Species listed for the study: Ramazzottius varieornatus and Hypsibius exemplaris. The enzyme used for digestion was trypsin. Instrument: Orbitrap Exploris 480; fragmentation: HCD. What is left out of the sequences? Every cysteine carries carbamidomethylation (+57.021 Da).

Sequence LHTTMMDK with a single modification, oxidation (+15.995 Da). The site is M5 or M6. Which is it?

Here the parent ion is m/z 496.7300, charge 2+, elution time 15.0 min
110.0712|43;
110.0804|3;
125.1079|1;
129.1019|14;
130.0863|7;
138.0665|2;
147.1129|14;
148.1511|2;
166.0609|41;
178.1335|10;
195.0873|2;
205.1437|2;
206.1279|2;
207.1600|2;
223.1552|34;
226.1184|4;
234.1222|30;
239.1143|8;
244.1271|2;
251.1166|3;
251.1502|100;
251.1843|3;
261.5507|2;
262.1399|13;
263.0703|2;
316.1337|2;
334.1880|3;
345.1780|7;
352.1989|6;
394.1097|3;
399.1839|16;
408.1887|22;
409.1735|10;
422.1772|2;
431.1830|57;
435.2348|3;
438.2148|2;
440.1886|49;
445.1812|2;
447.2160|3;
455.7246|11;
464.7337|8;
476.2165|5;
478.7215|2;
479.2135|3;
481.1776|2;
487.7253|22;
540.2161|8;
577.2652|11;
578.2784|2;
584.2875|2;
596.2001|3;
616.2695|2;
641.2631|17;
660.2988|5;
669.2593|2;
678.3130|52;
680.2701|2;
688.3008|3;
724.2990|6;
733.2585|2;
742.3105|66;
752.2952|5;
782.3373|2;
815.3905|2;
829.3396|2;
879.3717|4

LHTTMM[Oxidation]DK, modified at M6. The ion evidence from y(3)+ at 409.1735 and b(5)+ at 584.2875 matches a modified M6 and not a modification on M5.

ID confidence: near certain
Ion assignments:
251.1502,b(2)+
742.3105,y(6)+
431.1830,y(7)-H2O++
678.3130,y(6)-CH4SO+
440.1886,y(7)++
110.0712,H immonium
223.1552,a(2)+
408.1887,y(7)-CH4SO++
487.7253,p-H2O++
641.2631,y(5)+
147.1129,y(1)+
129.1019,y(1)-H2O+
262.1399,y(2)+
577.2652,y(5)-CH4SO+
409.1735,y(3)+
540.2161,y(4)+
464.7337,p-CH4SO++
239.1143,internal HT
345.1780,y(3)-CH4SO+
130.0863,y(1)-NH3+
724.2990,y(6)-H2O+
352.1989,b(3)+
476.2165,y(4)-CH4SO+
879.3717,y(7)+
394.1097,internal MM[Oxidation]D
334.1880,b(3)-H2O+
435.2348,b(4)-H2O+
263.0703,internal M[Oxidation]D
584.2875,b(5)+
244.1271,y(2)-H2O+
481.1776,internal TTMM[Oxidation]